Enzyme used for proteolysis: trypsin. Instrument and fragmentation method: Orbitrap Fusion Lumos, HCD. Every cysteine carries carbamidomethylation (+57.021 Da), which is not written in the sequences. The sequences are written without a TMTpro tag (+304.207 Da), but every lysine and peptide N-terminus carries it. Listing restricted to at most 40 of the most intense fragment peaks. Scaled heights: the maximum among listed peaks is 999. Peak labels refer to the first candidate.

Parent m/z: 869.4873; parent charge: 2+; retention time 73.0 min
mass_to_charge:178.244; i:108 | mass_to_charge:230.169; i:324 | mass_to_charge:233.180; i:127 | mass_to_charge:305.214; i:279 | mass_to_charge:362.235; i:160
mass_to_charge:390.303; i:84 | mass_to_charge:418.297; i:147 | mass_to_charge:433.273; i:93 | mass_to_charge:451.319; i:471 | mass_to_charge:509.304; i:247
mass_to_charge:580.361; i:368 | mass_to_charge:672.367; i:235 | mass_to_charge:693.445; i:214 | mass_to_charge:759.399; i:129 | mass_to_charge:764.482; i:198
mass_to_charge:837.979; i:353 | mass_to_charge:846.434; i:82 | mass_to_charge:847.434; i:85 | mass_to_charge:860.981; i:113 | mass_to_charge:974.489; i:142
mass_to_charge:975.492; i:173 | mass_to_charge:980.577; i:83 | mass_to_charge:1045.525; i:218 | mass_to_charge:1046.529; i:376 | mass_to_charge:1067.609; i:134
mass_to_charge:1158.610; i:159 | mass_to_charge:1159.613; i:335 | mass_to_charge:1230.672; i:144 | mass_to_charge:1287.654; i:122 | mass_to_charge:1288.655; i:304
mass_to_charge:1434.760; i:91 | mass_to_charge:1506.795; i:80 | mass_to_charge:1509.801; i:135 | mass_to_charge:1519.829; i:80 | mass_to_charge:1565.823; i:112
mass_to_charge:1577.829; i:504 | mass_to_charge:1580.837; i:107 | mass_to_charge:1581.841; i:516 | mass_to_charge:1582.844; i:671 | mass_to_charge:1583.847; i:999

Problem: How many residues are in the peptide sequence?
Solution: It has 10 residues.

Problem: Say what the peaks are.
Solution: 451.32 -> y1+, 580.36 -> y2+, 693.45 -> y3+, 764.48 -> y4+, 362.24 -> b1+, 509.30 -> b2+, 672.37 -> b3+, 759.40 -> b4+, 846.43 -> b5+, 974.49 -> b6+, 1045.53 -> b7+, 1158.61 -> b8+, 1287.65 -> b9+, 305.21 -> cleaved tag, 847.43 -> b5+ 13C, 975.49 -> b6+ 13C

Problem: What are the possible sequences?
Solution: GFYSSQAIEK
How sure: 0.99